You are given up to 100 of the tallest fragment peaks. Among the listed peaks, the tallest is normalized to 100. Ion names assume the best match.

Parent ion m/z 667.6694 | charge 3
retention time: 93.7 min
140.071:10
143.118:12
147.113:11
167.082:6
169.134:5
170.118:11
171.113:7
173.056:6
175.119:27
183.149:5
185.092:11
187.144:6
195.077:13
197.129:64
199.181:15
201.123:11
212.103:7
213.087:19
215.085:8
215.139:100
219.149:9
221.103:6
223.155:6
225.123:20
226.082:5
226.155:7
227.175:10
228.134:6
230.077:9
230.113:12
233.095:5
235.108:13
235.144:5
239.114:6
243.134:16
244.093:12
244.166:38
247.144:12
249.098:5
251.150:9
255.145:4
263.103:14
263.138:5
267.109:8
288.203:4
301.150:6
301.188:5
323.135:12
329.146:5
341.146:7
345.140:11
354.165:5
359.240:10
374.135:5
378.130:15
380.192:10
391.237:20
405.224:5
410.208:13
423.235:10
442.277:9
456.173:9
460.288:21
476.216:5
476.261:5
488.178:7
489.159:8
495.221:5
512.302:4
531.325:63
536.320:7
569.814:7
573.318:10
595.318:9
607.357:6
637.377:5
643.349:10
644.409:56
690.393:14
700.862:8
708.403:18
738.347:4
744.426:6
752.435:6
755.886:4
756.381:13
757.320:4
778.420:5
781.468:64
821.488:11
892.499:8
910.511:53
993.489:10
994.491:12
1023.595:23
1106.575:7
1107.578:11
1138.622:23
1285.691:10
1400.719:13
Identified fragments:
215.14 a2
781.47 y7
531.33 y5
644.41 y6
910.51 y8
175.12 y1
1138.62 y10
1023.60 y9
460.29 y4
391.24 y7²⁺
225.12 b2-H2O
243.13 b2
378.13 internal DFD
263.10 internal DF
1400.72 y12
235.11 internal DF-CO
756.38 y13-NH3²⁺
244.09 internal QD
230.11 internal TQ
345.14 internal TQD
1285.69 y11
643.35 y11²⁺
380.19 internal IEH
359.24 y3
423.24 internal HLAT
251.15 internal HL
442.28 y4-H2O
700.86 y12²⁺
892.50 y8-H2O
267.11 internal EH
569.81 y10²⁺
212.10 internal TQ-H2O
223.16 internal HL-CO
239.11 internal EH-CO
354.17 b3-H2O
249.10 internal EH-H2O
495.22 internal DIEH
512.30 y9²⁺
755.89 y13-H2O²⁺
288.20 y2
Candidates:
- EIETQDFDIEHLATAIR [secure, 99%]
Mods: none
Theoretical neutral mass: 1999.9851 Da
Precursor error: +0.6 ppm
Bonds covered: 13 of 16
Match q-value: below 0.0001
Measured neutral mass: 1999.986 Da

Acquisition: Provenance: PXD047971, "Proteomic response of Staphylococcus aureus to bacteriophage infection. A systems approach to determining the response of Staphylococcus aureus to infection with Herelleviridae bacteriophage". The sample was taken from Staphylococcus aureus. Experimental condition: strain: SA191REV (sequence type 239); material: cells; medium: LB. Peptides were produced with trypsin as the protease. Spectra from Q Exactive HF.